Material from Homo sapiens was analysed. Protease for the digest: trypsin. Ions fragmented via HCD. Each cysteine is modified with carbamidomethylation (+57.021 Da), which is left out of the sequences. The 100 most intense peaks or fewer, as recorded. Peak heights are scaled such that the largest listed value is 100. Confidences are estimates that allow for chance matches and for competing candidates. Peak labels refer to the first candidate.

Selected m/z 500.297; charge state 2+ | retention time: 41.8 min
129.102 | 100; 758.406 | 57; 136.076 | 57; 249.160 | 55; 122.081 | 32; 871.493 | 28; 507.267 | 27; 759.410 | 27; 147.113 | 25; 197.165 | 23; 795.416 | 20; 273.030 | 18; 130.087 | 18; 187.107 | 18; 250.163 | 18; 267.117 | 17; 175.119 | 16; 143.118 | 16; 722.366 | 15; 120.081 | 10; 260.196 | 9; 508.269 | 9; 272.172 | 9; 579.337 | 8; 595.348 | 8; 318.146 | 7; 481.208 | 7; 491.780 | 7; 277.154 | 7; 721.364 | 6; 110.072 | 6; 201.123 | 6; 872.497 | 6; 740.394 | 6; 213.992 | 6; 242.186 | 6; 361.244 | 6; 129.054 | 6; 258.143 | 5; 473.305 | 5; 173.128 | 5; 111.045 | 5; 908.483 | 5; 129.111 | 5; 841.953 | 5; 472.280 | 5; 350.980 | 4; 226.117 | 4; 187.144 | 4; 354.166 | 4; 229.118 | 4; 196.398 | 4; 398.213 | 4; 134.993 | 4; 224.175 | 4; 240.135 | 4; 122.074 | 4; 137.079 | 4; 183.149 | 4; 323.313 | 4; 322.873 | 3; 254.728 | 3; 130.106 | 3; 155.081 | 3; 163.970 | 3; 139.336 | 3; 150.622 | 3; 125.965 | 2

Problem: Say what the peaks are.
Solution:
y1+ 147.113
y2+ 260.196
y3+ 361.244
y5+ 595.348
y6+ 758.406
y7+ 871.493
b2+ 242.186
b6+ 740.394
y1-H2O+ 129.102
y1-NH3+ 130.087
b2-H2O+ 224.175
precursor-NH3++ 491.780
F immonium 120.081
Y immonium 136.076
y1-H2O+ isotope 130.106
Y immonium isotope 137.079
y6+ isotope 759.410
y7+ isotope 872.497

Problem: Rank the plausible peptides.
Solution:
#1 KIYSFTLK 99%

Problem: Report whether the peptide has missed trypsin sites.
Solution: Uncut after K1; total 1.